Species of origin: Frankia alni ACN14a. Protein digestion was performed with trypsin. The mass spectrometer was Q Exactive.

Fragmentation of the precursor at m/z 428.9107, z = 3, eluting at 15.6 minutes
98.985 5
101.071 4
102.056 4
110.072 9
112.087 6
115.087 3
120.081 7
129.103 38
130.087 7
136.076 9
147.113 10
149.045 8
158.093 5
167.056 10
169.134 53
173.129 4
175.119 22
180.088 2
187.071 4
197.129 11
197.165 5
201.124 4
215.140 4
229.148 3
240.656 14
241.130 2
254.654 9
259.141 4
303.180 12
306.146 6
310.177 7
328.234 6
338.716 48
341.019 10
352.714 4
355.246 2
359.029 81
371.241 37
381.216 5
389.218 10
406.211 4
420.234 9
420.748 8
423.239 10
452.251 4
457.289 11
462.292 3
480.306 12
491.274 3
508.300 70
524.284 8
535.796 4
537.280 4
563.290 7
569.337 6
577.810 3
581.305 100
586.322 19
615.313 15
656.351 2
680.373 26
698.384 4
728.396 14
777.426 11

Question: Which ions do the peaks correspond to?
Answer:
ion	m/z
y1	175.12
y3	423.24
y4	524.28
y5	581.31
y6	680.37
y7	777.43
y7²⁺	389.22
y9²⁺	535.80
y10²⁺	586.32
b2	215.14
b3	371.24
b4	508.30
b4²⁺	254.65
b5²⁺	303.18
b6²⁺	352.71
y1-NH3	158.09
y2-NH3	259.14
y3-NH3	406.21
y5-H2O	563.29
y10-NH3²⁺	577.81
b2-H2O	197.13
b4-NH3	491.27
a4	480.31
GTF internal	306.15
imm. H	110.07
imm. R-NH3	112.09
imm. F	120.08

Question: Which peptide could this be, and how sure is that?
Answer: LTRHPVGTFTR - 99%
Probable second peptide in the scan: KLYAAYK (2+, m/z 428.75): y1 147.11, y2 310.18, y3 381.22, y4 452.25, y5 615.31, y6 728.40